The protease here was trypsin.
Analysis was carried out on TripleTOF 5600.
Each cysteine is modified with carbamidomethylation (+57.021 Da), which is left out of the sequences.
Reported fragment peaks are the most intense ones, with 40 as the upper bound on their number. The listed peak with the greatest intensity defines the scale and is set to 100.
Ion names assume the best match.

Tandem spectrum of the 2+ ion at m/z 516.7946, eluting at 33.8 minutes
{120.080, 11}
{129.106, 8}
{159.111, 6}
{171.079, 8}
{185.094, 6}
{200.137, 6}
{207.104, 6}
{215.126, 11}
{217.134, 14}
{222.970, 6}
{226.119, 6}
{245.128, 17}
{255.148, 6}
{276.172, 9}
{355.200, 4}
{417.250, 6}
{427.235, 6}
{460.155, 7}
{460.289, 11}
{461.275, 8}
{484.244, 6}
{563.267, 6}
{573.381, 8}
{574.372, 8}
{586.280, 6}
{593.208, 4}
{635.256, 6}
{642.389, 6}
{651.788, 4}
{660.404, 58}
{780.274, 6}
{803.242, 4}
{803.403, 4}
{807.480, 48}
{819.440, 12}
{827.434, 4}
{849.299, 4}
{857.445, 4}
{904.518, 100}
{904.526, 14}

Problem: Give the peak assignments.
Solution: y2 276.172 | y4 460.289 | y5 573.381 | y6 660.404 | y7 807.480 | y8 904.526 | b3 226.119 | y6-H2O 642.389 | immonium F 120.080

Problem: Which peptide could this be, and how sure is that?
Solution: GAPFSLALTR
Assignment confidence: near certain, 99%